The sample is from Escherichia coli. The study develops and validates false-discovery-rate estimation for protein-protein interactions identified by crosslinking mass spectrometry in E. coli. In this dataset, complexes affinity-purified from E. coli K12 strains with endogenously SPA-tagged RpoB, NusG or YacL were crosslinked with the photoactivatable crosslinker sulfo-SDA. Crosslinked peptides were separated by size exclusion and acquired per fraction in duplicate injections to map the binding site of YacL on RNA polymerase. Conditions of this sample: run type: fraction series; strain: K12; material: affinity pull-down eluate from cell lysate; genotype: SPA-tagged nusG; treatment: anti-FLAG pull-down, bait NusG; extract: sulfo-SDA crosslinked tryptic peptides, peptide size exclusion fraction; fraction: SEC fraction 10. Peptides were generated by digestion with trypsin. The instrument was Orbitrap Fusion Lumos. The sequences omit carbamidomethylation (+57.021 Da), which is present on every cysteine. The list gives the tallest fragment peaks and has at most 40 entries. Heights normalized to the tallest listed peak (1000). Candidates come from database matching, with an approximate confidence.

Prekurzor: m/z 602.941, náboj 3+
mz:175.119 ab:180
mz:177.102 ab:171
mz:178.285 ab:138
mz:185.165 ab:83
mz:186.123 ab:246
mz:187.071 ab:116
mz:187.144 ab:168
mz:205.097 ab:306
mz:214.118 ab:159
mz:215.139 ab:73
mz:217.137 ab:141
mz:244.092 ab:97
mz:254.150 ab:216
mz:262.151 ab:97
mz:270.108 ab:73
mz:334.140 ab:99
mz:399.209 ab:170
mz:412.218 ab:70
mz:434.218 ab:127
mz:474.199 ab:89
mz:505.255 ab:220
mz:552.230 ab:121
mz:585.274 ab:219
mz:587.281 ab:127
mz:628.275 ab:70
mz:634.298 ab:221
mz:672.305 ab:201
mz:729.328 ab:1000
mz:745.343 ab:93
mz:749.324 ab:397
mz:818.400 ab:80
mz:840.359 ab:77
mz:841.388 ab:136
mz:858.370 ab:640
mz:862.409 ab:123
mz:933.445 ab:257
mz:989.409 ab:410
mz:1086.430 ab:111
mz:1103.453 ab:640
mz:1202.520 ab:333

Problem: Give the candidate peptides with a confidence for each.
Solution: FGEGTIVNMEGSGEHSR
Chance of being right: 0.99

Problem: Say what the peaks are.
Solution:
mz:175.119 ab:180 y1
mz:177.102 ab:171 a2
mz:178.285 ab:138 ?
mz:185.165 ab:83 ?
mz:186.123 ab:246 internal VN-CO
mz:187.071 ab:116 internal GE
mz:187.144 ab:168 internal TI-CO
mz:205.097 ab:306 b2
mz:214.118 ab:159 internal VN
mz:215.139 ab:73 internal TI
mz:217.137 ab:141 ?
mz:244.092 ab:97 internal GEG
mz:254.150 ab:216 ?
mz:262.151 ab:97 y2
mz:270.108 ab:73 ?
mz:334.140 ab:99 b3
mz:399.209 ab:170 y3
mz:412.218 ab:70 ?
mz:434.218 ab:127 ?
mz:474.199 ab:89 b5-H2O
mz:505.255 ab:220 ?
mz:552.230 ab:121 y10(2+)
mz:585.274 ab:219 y5
mz:587.281 ab:127 b6-H2O
mz:628.275 ab:70 ?
mz:634.298 ab:221 ?
mz:672.305 ab:201 y6
mz:729.328 ab:1000 y7
mz:745.343 ab:93 ?
mz:749.324 ab:397 ?
mz:818.400 ab:80 b8
mz:840.359 ab:77 y8-H2O
mz:841.388 ab:136 ?
mz:858.370 ab:640 y8
mz:862.409 ab:123 ?
mz:933.445 ab:257 ?
mz:989.409 ab:410 y9
mz:1086.430 ab:111 y10-NH3
mz:1103.453 ab:640 y10
mz:1202.520 ab:333 y11

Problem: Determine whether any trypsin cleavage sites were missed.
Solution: Missed sites: 0.

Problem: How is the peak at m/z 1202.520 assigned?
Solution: Ion y11 is the peak at m/z 1202.520: the last 11 residues (VNMEGSGEHSR), charge 1+.

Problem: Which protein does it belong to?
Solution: DNA helicase II (uvrD, P03018), residues 681 to 697.

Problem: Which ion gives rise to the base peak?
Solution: m/z 729.328 is assigned as y7, that is, the last 7 residues (GSGEHSR), charge 1+.